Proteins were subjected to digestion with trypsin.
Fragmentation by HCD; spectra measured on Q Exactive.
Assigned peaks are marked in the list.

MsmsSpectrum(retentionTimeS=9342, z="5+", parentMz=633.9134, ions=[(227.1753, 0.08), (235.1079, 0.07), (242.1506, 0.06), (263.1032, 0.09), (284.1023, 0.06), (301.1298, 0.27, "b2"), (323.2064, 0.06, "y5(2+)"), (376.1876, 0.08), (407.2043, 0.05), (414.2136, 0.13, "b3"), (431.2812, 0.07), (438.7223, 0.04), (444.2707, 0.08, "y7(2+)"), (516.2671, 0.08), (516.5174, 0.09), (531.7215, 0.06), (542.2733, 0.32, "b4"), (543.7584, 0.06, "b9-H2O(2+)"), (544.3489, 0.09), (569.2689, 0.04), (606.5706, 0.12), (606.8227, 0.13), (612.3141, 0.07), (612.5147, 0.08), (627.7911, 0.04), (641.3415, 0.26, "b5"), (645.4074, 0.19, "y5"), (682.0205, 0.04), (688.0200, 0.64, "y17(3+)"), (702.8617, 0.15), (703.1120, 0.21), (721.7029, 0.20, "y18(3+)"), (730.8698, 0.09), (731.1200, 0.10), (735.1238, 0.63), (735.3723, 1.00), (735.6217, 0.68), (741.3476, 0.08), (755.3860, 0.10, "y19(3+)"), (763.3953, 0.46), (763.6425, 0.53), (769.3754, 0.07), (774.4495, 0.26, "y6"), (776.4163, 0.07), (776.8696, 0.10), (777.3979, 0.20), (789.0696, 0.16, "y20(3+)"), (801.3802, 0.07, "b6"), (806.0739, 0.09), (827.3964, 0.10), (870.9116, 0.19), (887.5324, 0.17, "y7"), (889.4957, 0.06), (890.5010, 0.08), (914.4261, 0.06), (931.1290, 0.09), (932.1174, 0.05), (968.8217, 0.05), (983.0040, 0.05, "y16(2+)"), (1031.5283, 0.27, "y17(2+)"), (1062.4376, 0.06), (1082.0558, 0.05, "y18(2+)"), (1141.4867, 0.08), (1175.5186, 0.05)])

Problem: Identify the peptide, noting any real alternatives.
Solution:
1) YHIQVC(cam)TTTPC(cam)MLRDSDSILETLQRK | confident

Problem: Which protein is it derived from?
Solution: NADH dehydrogenase [ubiquinone] flavoprotein 2, mitochondrial (Ndufv2, Q9D6J6), residues 129 to 154.

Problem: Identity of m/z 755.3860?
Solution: The ion at m/z 755.3860 is y19(3+), corresponding to the last 19 residues (TTPCMLRDSDSILETLQRK), charge 3+.

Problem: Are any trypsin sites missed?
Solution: Missed after R14 and R25; count 2.

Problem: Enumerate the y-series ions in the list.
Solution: y5, y6, y7, y16, y17, y18, y19 and y20.